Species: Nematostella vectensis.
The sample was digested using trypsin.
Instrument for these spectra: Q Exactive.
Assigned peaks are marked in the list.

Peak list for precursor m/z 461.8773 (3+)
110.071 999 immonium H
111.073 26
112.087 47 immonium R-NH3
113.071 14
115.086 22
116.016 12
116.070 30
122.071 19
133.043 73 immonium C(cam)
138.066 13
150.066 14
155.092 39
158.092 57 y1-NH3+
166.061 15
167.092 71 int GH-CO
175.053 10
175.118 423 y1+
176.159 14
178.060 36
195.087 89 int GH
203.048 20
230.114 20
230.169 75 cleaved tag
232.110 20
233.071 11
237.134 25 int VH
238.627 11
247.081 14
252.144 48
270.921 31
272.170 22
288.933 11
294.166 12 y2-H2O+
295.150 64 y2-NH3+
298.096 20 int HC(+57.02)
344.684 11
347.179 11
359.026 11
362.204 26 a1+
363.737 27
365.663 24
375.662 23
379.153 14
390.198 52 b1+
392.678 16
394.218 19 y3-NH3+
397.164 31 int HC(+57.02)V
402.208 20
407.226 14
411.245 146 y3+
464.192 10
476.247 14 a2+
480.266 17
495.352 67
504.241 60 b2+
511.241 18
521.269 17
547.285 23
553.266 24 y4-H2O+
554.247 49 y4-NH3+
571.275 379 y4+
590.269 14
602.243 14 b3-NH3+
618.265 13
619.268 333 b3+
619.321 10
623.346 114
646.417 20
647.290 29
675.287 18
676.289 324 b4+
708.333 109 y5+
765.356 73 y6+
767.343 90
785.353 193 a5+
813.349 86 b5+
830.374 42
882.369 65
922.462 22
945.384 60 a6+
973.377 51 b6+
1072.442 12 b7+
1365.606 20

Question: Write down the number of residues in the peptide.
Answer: 9 amino acid residues.

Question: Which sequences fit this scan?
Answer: (+229.16)-C(+57.02)NN(+0.98)GHC(+57.02)VHR
Confidence: very strong, 99%

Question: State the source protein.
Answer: Uncharacterized protein (NEMVEDRAFT_v1g107027, A7S6X5), residues 71 to 79.